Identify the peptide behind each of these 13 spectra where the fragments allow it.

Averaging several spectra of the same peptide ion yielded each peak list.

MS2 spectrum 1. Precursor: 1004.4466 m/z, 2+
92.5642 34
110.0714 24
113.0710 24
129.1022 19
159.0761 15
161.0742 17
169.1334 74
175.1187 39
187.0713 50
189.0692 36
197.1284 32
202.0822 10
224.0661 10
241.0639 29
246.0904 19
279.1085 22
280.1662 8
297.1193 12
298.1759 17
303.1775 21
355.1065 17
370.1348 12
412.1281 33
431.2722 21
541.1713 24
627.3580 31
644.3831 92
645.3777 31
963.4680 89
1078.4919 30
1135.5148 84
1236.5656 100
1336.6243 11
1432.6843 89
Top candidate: GMGESNPVTGN[Deamidated]TCDNVKQR (0.99)
Fragment matches:
1236.5656,y11
644.3831,y5
963.4680,y8
1432.6843,y13
1135.5148,y10
169.1334,internal PV-CO
187.0713,internal GE
175.1187,y1
189.0692,b2
197.1284,internal PV
627.3580,y5-NH3
645.3777,y5 isotope
1078.4919,y9
303.1775,y2
431.2722,y3
246.0904,b3
298.1759,internal PVT
161.0742,a2
159.0761,internal TG
202.0822,internal SN
280.1662,internal PVT-H2O

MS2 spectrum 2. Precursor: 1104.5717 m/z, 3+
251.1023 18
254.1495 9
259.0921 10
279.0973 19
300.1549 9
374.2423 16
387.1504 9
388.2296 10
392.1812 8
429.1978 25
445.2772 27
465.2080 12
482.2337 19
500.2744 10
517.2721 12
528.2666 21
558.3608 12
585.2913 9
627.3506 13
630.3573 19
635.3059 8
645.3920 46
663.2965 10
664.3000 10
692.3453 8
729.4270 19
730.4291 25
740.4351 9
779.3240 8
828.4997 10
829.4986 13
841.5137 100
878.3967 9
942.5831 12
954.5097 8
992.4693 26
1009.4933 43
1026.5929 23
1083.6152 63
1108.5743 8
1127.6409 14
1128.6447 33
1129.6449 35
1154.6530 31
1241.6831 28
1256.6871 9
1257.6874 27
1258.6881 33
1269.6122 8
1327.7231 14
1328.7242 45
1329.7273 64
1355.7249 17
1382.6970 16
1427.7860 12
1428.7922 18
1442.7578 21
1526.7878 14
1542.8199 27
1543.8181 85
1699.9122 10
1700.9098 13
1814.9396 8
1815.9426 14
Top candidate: GIEEVGPN[Deamidated]N[Deamidated]VPYIVATITSNSAGGQPVSLANLK (0.98)
Fragment matches:
841.5137,y8
1543.8181,y16
1083.6152,y11
645.3920,y6
1154.6530,y12
1241.6831,y13
445.2772,y4
429.1978,b4
1026.5929,y10
1442.7578,y15
528.2666,b5
1355.7249,y14
374.2423,y3
1526.7878,y16-NH3
558.3608,y5
500.2744,a5
259.0921,internal EE
300.1549,b3
585.2913,b6
254.1495,internal VGP

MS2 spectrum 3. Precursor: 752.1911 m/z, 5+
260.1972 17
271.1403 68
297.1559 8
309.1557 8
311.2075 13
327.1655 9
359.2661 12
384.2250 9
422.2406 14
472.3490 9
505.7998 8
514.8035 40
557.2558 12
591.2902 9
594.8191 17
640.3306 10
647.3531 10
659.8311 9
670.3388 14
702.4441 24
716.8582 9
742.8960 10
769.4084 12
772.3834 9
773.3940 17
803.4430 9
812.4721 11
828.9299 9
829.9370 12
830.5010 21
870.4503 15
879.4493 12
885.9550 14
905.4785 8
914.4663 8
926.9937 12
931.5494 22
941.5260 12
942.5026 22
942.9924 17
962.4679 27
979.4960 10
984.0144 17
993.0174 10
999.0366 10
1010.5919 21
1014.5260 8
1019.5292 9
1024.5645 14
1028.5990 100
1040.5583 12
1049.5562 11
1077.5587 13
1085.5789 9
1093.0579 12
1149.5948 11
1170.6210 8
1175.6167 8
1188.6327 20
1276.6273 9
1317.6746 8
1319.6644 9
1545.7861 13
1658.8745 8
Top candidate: GNVIN[Deamidated]LSLGFSHPVDHQLPAGITAEC[Carbamidomethyl]PTQTEIVLK (0.90)
Fragment matches:
1028.5990,y9
271.1403,b3
514.8035,y9++
702.4441,y6
931.5494,y8
1010.5919,y9-H2O
830.5010,y7
1188.6327,y10
260.1972,y2
594.8191,y10++
670.3388,internal PTQTEI
557.2558,internal PTQTE
359.2661,y3
327.1655,internal PTQ
384.2250,b4
472.3490,y4
1170.6210,y10-H2O
905.4785,y17-H2O++
1317.6746,y11
309.1557,internal PTQ-H2O
505.7998,y9-H2O++

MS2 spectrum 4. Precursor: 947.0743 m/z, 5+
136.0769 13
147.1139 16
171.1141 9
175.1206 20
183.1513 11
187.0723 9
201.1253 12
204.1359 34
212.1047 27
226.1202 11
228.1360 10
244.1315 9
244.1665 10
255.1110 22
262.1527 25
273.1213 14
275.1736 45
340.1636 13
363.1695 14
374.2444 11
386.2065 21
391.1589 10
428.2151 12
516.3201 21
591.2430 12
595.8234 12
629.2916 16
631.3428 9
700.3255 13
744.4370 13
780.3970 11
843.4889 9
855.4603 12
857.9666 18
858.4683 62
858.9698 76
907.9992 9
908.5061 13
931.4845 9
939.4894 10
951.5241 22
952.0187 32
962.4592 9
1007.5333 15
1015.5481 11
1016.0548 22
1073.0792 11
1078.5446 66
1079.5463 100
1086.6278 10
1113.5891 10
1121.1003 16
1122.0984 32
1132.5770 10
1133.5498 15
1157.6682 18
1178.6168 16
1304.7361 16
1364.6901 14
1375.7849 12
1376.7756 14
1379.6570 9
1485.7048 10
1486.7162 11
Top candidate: GVSFEIEHVEKDN[Deamidated]PPQDLIDLNPN[Deamidated]QSVPTLVDRELTLWESR (0.40); or GVSFEIEHVEKDNPPQDLIDLN[Deamidated]PN[Deamidated]QSVPTLVDRELTLWESR (0.10); or GVSFEIEHVEKDN[Deamidated]PPQDLIDLN[Deamidated]PNQSVPTLVDRELTLWESR (0.05)
Positional isomers that this scan does not fully resolve.
Fragment matches (best match):
262.1527,y2
175.1206,y1
857.9666,y14++
1121.1003,y19++
1015.5481,y8-H2O
1486.7162,b13 isotope
226.1202,b3-H2O
1485.7048,b13
244.1315,b3

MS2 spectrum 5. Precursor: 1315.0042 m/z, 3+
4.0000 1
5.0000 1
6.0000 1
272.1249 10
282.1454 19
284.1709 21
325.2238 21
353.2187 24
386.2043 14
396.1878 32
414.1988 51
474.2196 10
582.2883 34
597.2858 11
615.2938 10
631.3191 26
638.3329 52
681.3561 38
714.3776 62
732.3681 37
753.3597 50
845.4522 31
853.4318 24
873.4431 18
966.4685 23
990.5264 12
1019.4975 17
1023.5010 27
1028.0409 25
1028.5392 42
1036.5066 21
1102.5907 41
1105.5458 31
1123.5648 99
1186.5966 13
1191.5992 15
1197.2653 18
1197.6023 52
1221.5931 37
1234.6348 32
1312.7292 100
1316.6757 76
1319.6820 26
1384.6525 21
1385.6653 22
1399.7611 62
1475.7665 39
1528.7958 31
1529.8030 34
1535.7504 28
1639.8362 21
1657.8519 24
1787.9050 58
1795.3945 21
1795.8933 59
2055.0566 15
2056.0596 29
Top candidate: GVPVPPGC[Carbamidomethyl]LIDVN[Deamidated]GVPTTNPAVMQESPLGSLLTFAEHK (0.90)
Fragment matches:
1312.7292,y12
1399.7611,y13
1795.8933,y34++
1787.9050,y16
638.3329,internal PPGC[Carbamidomethyl]LI
414.1988,internal PTTN
1028.5392,y9-NH3
1102.5907,y10
1475.7665,b15
732.3681,y6
1529.8030,y14 isotope
582.2883,internal PTTNPA
396.1878,y3-NH3
1234.6348,y23++
1528.7958,y14
845.4522,y7
2056.0596,y19 isotope
1319.6820,b13
631.3191,y5
1028.0409,y19++
353.2187,b4
325.2238,a4
1639.8362,y15-NH3
284.1709,y2
2055.0566,y19
272.1249,internal VN[Deamidated]G

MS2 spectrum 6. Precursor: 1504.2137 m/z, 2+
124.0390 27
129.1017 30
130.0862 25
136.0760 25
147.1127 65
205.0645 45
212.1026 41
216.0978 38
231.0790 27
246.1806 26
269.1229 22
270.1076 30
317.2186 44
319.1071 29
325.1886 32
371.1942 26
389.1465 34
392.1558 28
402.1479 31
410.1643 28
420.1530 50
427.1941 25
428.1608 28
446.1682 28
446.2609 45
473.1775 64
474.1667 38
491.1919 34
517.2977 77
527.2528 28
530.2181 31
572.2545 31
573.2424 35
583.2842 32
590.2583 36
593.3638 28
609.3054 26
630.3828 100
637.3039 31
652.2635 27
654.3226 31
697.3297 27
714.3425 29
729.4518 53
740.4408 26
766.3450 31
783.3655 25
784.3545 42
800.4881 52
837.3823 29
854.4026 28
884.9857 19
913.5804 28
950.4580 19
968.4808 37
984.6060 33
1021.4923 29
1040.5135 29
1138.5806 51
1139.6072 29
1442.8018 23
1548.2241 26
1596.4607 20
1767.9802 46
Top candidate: GM[Oxidation]NTAVGDEGGYAPN[Deamidated]LGSN[Deamidated]AEALAVIAEAVK (0.99)
Fragment matches:
630.3828,y6
517.2977,y5
147.1127,y1
473.1775,b5-H2O
729.4518,y7
800.4881,y8
420.1530,b4
205.0645,b2
446.2609,y4
317.2186,y3
474.1667,b5-NH3
216.0978,internal NT
590.2583,b6
491.1919,b5
984.6060,y10
583.2842,b7-CH4SO
402.1479,b4-H2O
572.2545,b6-H2O
129.1017,y1-H2O
319.1071,b3
392.1558,a4
913.5804,y9
371.1942,internal AEAV
246.1806,y2
130.0862,y1-NH3
136.0760,imm Y
427.1941,b5-CH4SO

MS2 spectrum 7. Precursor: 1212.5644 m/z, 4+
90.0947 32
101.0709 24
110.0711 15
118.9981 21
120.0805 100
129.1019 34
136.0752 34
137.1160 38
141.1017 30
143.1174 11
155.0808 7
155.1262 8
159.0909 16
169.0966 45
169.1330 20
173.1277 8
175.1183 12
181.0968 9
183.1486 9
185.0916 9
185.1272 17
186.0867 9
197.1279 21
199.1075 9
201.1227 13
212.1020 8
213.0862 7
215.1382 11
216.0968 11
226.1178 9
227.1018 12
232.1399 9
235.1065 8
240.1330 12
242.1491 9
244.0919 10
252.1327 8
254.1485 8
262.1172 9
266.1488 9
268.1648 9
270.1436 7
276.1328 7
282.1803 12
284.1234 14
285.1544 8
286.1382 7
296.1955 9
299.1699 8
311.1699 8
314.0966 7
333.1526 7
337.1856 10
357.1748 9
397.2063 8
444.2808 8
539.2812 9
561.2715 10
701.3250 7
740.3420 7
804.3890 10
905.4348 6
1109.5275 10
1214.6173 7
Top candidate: GN[Deamidated]GFATYRNTDFFGLVDGLNFAVQYQGKN[Deamidated]GNPSGEGFTSGVTNNGR (0.25); or GN[Deamidated]GFATYRNTDFFGLVDGLN[Deamidated]FAVQYQGKNGNPSGEGFTSGVTNNGR (0.05); or GN[Deamidated]GFATYRN[Deamidated]TDFFGLVDGLNFAVQYQGKNGNPSGEGFTSGVTNNGR (0.05); or GN[Deamidated]GFATYRNTDFFGLVDGLNFAVQYQGKNGN[Deamidated]PSGEGFTSGVTNNGR (0.05)
Positional isomers that this scan does not fully resolve.
Fragment matches (best match):
120.0805,imm F
136.0752,imm Y
101.0709,imm Q
175.1183,y1
1109.5275,y11
561.2715,y5
244.0919,internal GEG
804.3890,y8
232.1399,y2
299.1699,internal AVQ
285.1544,internal GLN
333.1526,internal NFA
286.1382,internal DGL
276.1328,internal GFA
740.3420,y15++
905.4348,y9

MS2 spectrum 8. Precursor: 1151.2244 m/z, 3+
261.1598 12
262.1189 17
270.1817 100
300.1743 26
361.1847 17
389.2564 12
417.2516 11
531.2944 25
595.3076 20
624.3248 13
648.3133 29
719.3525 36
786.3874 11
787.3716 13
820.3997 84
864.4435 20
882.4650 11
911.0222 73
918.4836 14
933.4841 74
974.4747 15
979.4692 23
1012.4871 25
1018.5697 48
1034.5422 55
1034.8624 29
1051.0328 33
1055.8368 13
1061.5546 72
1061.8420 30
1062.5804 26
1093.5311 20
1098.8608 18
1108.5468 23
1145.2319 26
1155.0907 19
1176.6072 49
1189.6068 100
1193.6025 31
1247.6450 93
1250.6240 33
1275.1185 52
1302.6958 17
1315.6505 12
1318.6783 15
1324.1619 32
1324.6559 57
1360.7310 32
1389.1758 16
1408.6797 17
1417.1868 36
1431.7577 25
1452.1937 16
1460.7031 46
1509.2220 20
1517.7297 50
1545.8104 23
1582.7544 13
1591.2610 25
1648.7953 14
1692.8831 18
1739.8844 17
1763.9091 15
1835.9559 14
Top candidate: GVLFN[Deamidated]SGEFNGLDHEAAFNAIADKLTAMGVGER (0.85); or GVLFNSGEFN[Deamidated]GLDHEAAFNAIADKLTAMGVGER (0.10)
Positional isomers that this scan does not fully resolve.
Fragment matches (best match):
270.1817,b3
1247.6450,y12
820.3997,y8
933.4841,y9
1324.6559,y25++ isotope
1176.6072,y11
1460.7031,y28++
1417.1868,y27++
719.3525,y7
1051.0328,y20++
1250.6240,y24++
1324.1619,y25++
1360.7310,y13
1193.6025,y23++
648.3133,y6
1145.2319,precursor-H2O+++
1431.7577,y14
531.2944,y10++
1108.5468,y21++
1545.8104,y15
1509.2220,y29-H2O++
1692.8831,y16
361.1847,y3
1408.6797,y27-NH3++
262.1189,internal FN
1452.1937,y28-NH3++
1763.9091,y17
787.3716,b8-H2O
1582.7544,y30-H2O++
624.3248,y12++
261.1598,internal LF
1315.6505,y25-NH3++
389.2564,a4
882.4650,y17++
417.2516,b4

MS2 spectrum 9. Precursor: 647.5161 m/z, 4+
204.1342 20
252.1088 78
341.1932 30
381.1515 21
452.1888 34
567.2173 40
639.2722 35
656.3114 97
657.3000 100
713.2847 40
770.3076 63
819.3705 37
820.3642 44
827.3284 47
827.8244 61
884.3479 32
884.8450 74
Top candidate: HNEAN[Deamidated]GEENRDGTNNN[Deamidated]YSNNHGK (0.40); or HNEAN[Deamidated]GEENRDGTNNNYSNN[Deamidated]HGK (0.25); or HNEAN[Deamidated]GEENRDGTNNNYSN[Deamidated]NHGK (0.15); or HNEAN[Deamidated]GEENRDGTNN[Deamidated]NYSNNHGK (0.10)
Positional isomers that this scan does not fully resolve.
Fragment matches (best match):
656.3114,y6
252.1088,b2
884.8450,b16++
770.3076,b14++
827.8244,b15++ isotope
827.3284,b15++
567.2173,b5
713.2847,b13++
819.3705,y7
452.1888,b4
341.1932,y3
381.1515,b3
204.1342,y2

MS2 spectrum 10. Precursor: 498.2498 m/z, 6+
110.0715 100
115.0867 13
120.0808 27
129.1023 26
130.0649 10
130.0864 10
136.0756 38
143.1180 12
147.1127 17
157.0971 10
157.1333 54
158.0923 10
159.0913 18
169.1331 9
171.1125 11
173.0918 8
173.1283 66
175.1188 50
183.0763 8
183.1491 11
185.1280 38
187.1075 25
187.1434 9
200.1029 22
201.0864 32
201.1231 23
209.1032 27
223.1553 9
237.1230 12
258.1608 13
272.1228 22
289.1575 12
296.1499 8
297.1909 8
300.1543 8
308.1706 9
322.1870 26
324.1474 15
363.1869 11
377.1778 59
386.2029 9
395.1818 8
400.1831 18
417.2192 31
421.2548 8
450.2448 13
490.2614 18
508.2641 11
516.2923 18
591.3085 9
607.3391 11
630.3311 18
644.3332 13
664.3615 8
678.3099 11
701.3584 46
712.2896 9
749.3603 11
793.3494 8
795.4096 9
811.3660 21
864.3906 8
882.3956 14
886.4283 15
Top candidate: HAVIHNQSNGSTYTPLQHIHNGQGAFR (0.90)
Fragment matches:
110.0715,imm H
175.1188,y1
136.0756,imm Y
209.1032,b2
120.0808,imm F
322.1870,y2
886.4283,y8
450.2448,y4
749.3603,y7
158.0923,y1-NH3
308.1706,b3
421.2548,b4
296.1499,y8+++

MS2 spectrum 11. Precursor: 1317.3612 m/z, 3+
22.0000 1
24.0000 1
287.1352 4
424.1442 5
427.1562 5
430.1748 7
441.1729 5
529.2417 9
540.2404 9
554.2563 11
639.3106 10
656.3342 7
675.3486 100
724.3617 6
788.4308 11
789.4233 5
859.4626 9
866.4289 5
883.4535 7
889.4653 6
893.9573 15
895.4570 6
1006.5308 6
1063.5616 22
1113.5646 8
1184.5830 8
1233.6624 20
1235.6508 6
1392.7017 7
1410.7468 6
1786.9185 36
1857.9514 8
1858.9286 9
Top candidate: GNSGGALVNLN[Deamidated]GELIGINTAILAPDGGNIGIGFAIPSNMVK (0.80)
Fragment matches:
675.3486,y6
1786.9185,y18
1063.5616,y10
1233.6624,y12
893.9573,y18++
554.2563,internal PDGGNI
788.4308,y7
639.3106,b8-NH3
1858.9286,y19 isotope
529.2417,internal PSNMV
859.4626,y8
540.2404,b7-NH3
1857.9514,y19
883.4535,b10
1392.7017,b15-H2O
430.1748,internal PSNM
656.3342,b8
1410.7468,b15
1006.5308,y9
441.1729,internal PDGGN
427.1562,b6-NH3
789.4233,y7 isotope
866.4289,b10-NH3
287.1352,internal NTA

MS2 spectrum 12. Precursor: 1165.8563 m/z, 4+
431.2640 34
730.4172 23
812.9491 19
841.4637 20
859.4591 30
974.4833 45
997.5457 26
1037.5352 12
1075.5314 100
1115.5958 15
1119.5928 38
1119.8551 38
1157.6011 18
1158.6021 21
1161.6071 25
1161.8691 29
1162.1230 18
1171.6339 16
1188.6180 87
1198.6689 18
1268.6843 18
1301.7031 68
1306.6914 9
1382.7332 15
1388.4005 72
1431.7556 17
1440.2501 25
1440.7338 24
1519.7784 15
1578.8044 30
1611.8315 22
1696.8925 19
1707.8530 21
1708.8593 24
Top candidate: GQPSKPFVGVLSAGIN[Deamidated]AASPN[Deamidated]KELAKEFLENYLLTDEGLEAVNK (0.75); or GQPSKPFVGVLSAGIN[Deamidated]AASPNKELAKEFLEN[Deamidated]YLLTDEGLEAVNK (0.05)
Positional isomers that this scan does not fully resolve.
Fragment matches (best match):
1075.5314,y10
1188.6180,y11
1388.4005,y39+++
1301.7031,y12
974.4833,y9
1119.8551,y42++++ isotope
1119.5928,y42++++
431.2640,y4
859.4591,y8
1578.8044,y14
1161.8691,precursor-NH3++++ isotope
997.5457,b10
1161.6071,precursor-NH3++++
1708.8593,y15 isotope
730.4172,y7
1611.8315,y29++
1707.8530,y15
841.4637,b8
812.9491,b17++
1696.8925,y31++
1268.6843,b13
1162.1230,precursor-NH3++++ 2nd isotope
1382.7332,y24-NH3++

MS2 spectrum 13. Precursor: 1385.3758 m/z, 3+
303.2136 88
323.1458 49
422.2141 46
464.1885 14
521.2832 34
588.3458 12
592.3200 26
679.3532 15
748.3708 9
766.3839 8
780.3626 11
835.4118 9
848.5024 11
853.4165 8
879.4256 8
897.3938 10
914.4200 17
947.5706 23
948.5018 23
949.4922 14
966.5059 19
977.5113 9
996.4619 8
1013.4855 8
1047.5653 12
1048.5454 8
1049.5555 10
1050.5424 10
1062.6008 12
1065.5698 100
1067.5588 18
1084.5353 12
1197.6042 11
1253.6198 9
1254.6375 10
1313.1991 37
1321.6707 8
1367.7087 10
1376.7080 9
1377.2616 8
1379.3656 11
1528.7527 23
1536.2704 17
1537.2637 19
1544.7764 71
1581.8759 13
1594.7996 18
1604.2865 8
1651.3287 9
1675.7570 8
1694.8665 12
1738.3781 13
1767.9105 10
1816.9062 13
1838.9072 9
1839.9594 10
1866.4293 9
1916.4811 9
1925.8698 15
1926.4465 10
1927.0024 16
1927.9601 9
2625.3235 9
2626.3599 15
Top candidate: GHQVVASSSLVPHNDPTLLFTN[Deamidated]AGMNQFKDVFLGLDKR (0.65); or GHQVVASSSLVPHN[Deamidated]DPTLLFTNAGMNQFKDVFLGLDKR (0.25); or GHQVVASSSLVPHNDPTLLFTNAGMN[Deamidated]QFKDVFLGLDKR (0.10)
Positional isomers that this scan does not fully resolve.
Fragment matches (best match):
1065.5698,b11
303.2136,y2
323.1458,b3
422.2141,b4
521.2832,b5
592.3200,b6
1528.7527,b15
947.5706,y8
948.5018,b10-H2O
966.5059,b10
1594.7996,y28++
1536.2704,y27-H2O++
2626.3599,y23
679.3532,b7
464.1885,internal PHND
949.4922,b10-NH3
1738.3781,y31++
1062.6008,y9
1694.8665,y30++
588.3458,y5
1047.5653,b11-H2O
1379.3656,precursor-H2O+++
848.5024,y7
1767.9105,y15
1926.4465,b36++
1050.5424,b20++
1049.5555,b11-NH3 isotope
1839.9594,b18
748.3708,b8-H2O
977.5113,y17++
835.4118,b9-H2O
1651.3287,y29++
1916.4811,y35++
853.4165,b9
1048.5454,b11-NH3
1604.2865,b30++
766.3839,b8

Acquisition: Sample from Escherichia coli. Fragmentation technique: HCD.